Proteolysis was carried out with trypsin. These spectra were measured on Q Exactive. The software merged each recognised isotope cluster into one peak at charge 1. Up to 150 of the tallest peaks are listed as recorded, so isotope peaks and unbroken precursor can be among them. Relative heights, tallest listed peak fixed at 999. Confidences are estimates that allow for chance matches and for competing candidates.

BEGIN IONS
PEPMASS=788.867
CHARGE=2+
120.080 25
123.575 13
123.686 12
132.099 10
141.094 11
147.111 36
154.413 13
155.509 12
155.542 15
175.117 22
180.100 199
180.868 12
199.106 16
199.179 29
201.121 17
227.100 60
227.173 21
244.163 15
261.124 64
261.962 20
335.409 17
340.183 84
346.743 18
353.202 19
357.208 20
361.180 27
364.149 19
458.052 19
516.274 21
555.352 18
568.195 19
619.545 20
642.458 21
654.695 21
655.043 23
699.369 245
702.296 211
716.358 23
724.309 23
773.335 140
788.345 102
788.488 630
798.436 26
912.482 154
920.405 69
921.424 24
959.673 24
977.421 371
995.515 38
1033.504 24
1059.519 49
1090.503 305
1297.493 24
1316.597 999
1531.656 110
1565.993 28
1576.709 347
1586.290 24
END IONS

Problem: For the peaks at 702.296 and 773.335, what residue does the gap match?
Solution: Gap of 71.039 observed, consistent with residue mass 71.037 for alanine (A).

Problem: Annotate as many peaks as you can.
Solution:
175.117  y1
361.180  y3
702.296  y6
773.335  y7
920.405  y8
977.421  y9
1090.503  y10
1316.597  y12
261.124  b2
1576.709  precursor
199.106  internal PE-28
227.100  internal PE
340.183  internal PEL
120.080  immonium F

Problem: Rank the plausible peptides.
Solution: LM[+15.9949]PELGFAPEDADR (confidence 99%)

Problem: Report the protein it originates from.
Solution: ABC transporter F family member 5 (ABCF5, Q9LV93), residues 242 to 255; number of other genes with the same peptide: 1.